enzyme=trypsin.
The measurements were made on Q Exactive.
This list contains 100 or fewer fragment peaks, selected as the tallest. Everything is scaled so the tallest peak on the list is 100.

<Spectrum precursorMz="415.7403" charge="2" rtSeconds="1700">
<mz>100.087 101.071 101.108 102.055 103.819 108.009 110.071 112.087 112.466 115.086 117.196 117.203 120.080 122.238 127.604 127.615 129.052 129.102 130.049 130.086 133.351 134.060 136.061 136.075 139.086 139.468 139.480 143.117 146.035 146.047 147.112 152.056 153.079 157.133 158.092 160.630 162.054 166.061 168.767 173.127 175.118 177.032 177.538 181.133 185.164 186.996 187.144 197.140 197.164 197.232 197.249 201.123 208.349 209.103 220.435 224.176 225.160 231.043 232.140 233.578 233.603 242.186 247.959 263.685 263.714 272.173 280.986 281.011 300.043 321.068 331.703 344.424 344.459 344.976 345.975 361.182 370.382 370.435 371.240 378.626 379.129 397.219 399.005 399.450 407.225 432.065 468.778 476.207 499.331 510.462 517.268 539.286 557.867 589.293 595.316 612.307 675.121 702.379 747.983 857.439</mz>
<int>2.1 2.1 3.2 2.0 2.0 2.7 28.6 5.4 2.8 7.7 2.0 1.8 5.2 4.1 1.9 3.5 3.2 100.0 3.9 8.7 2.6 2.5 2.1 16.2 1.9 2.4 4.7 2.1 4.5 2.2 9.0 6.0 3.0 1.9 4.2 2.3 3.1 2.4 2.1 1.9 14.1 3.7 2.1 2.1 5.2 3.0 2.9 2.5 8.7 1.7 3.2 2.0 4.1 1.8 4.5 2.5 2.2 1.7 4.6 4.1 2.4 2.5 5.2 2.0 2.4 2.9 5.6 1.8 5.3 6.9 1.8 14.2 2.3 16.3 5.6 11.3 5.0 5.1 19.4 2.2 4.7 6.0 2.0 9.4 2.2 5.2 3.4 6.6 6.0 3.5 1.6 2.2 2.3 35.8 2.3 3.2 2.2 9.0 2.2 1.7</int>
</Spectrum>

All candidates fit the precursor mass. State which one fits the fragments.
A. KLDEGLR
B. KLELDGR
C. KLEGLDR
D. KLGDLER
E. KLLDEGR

Option E.

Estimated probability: 0.99
Marked peaks: a1 101.108 | imm. E 102.055 | imm. R-NH3 112.087 | y1-NH3 158.092 | y1 175.118 | b2-H2O 224.176 | b2-NH3 225.160 | y2 232.140 | b2 242.186 | y3 361.182 | precursor-NH3^2 407.225 | y4 476.207 | y5 589.293 | y6 702.379